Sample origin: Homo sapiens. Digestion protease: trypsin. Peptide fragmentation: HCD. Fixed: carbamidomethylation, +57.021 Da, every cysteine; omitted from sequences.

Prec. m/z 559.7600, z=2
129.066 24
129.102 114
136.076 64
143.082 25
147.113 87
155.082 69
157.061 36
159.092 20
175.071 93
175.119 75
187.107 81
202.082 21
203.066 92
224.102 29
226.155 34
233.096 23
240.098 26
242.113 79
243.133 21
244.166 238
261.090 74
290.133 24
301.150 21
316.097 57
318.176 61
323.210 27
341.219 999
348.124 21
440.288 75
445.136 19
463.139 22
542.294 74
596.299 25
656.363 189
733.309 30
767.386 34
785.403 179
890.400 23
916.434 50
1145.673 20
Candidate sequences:
- N[Deamidated]SMESEVPPK | 70%
- NSMESEVPPK at M+1 | 20%
Species: Homo sapiens
Identified fragments (top candidate): 129.102 (y1-H2O), 147.113 (y1), 175.071 (a2), 203.066 (b2), 226.155 (y2-H2O), 233.096 (internal ME-CO), 244.166 (y2), 261.090 (internal ME), 316.097 (b3-H2O), 323.210 (y3-H2O), 341.219 (y3), 348.124 (internal SME), 440.288 (y4), 445.136 (b4-H2O), 656.363 (y6), 767.386 (y7-H2O), 785.403 (y7)